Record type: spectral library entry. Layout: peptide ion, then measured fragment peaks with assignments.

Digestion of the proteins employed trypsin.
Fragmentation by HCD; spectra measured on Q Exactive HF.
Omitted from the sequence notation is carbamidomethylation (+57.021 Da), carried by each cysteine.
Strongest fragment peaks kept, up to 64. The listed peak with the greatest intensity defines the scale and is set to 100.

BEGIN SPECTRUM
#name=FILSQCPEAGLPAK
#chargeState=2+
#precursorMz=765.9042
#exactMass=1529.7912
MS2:
1302.551 <14>
1271.628 <22>
1270.644 <56> = y12
1198.484 <59>
1157.559 <96> = y11
1126.523 <11>
1070.513 <25>
1058.973 <10>
1053.477 <25>
1047.564 <9>
971.374 <11>
970.376 <9>
943.473 <15>
942.456 <57>
939.404 <10>
937.465 <14>
932.458 <12>
783.429 <22>
782.437 <92> = y8
757.331 <13>
756.838 <18>
748.337 <10>
734.330 <8>
729.297 <11>
712.280 <8>
671.287 <11>
652.280 <14>
651.778 <13>
628.271 <13>
626.812 <11>
556.344 <11> = y6
485.306 <19> = y5
376.133 <10>
374.243 <13> = b3
361.201 <10>
333.188 <42>
315.202 <58> = y3
261.158 <84> = b2
246.181 <11>
233.164 <100> = a2
229.118 <20>
228.135 <10>
218.149 <10> = y2
201.339 <8>
201.122 <21> = y2-NH3
201.085 <10> = int. EA
199.179 <9>
197.127 <9>
175.119 <14>
159.091 <17>
147.113 <32> = y1
136.075 <39>
130.086 <16> = y1-NH3
129.102 <40> = y1-H2O
120.081 <33> = F immonium
110.071 <12>
END SPECTRUM
Probability: 99%

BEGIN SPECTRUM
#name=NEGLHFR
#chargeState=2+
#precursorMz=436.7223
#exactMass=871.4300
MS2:
768.373 <33>
758.386 <11> = y6
629.349 <100> = y5
612.312 <5>
572.324 <12> = y4
459.243 <61> = y3
442.217 <7> = y3-NH3
428.207 <6> = precursor-NH3 2+
419.696 <9>
419.202 <10>
418.710 <10>
407.203 <5>
404.217 <7>
404.157 <4>
398.690 <7>
397.699 <11>
388.693 <8>
384.689 <52>
379.697 <5> = y6 2+
370.694 <23> = y6-H2O 2+
322.187 <33> = y2
315.177 <19> = y5 2+
308.168 <7> = int. GLH
301.112 <18> = b3
300.918 <7>
244.091 <36> = b2
233.675 <5>
230.126 <28>
227.067 <5> = b2-NH3
226.080 <20> = b2-H2O
216.097 <43> = a2
199.071 <20>
185.055 <9>
181.061 <5>
175.118 <31> = y1
173.127 <5>
147.112 <8>
143.117 <6>
136.075 <17>
130.630 <5>
130.085 <6>
129.102 <31>
120.081 <7> = F immonium
110.071 <30> = H immonium
105.940 <5>
104.053 <8>
102.328 <5>
102.055 <24> = E immonium
98.481 <4>
96.640 <4>
91.487 <4>
90.774 <4>
88.039 <46>
87.055 <26> = a1
86.097 <52> = L/I immonium
84.081 <14>
84.045 <12> = E-H2O immonium
81.919 <5>
74.060 <7>
72.081 <18>
70.066 <8>
63.782 <4>
63.251 <4>
62.876 <4>
END SPECTRUM
Probability: 99%

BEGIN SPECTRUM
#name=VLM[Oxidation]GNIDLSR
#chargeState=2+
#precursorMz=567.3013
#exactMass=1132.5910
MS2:
922.435 <28>
921.448 <64> = y8
857.452 <58>
774.408 <100> = y7
730.360 <11>
717.390 <13> = y6
628.222 <10>
603.342 <25> = y5
579.693 <11>
557.764 <68>
549.739 <12>
548.755 <15>
544.753 <76>
536.247 <59>
535.748 <46>
527.239 <15>
522.741 <64>
519.285 <12>
513.733 <62>
505.232 <17>
502.726 <12>
501.223 <14>
498.732 <24>
492.726 <17>
490.259 <19> = y4
484.231 <12>
461.223 <17> = y8 2+
429.224 <22> = y8-CH4SO 2+
319.109 <11> = int. M[Oxidation]GN
262.151 <14> = y2
213.160 <31> = b2
185.165 <55> = a2
175.118 <26> = y1
157.107 <13> = y1-H2O
136.076 <13>
129.102 <16>
120.080 <14>
118.398 <12>
86.097 <93> = L/I immonium
84.081 <11>
82.925 <10>
78.961 <9>
END SPECTRUM
Probability: 99%